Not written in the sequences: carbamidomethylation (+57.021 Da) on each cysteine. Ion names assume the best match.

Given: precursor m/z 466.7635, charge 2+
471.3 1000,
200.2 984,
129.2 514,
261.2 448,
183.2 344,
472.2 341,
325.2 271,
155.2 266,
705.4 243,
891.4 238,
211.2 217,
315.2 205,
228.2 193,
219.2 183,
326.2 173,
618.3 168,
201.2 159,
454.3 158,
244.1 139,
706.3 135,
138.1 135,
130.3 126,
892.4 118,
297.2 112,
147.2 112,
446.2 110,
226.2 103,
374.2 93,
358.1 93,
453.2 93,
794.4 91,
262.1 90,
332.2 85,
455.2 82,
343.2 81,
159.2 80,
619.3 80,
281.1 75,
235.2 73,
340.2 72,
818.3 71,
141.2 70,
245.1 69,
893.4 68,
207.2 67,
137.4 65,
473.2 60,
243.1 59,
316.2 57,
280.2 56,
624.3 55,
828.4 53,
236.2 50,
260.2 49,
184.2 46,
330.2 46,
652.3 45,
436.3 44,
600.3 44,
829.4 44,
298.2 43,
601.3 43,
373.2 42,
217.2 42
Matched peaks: 147.2 [y1 +K], 261.2 [y2 +N], 374.2 [y3 +L], 471.3 [y4 +P], 618.3 [y5 +F], 705.4 [y6 +S], 228.2 [b2 +NL], 315.2 [b3 +S], 129.2 [y1-H2O], 243.1 [y2-H2O], 244.1 [y2-NH3], 454.3 [y4-NH3], 211.2 [b2-NH3], 297.2 [b3-H2O], 200.2 [a2], 472.2 [y4 M+1], 619.3 [y5 M+1], 706.3 [y6 M+1]
Interpretation: NLSFPLNK (prob. 99%)
Calculated mass: 931.5127 Da
Precursor mass error: -0.3 ppm
Cleavages seen: 6 of 7
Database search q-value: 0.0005
From protein: Uncharacterized protein (Tery_4957, Q10V53)
Species: Trichodesmium erythraeum
Precursor neutral mass: 931.512 Da

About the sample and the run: Sample origin: Trichodesmium erythraeum IMS101. Sample conditions: strain: IMS101. Protein cleavage by trypsin. These spectra were measured on Orbitrap Fusion. Low-resolution MS/MS; allow 0.5 m/z on fragment masses.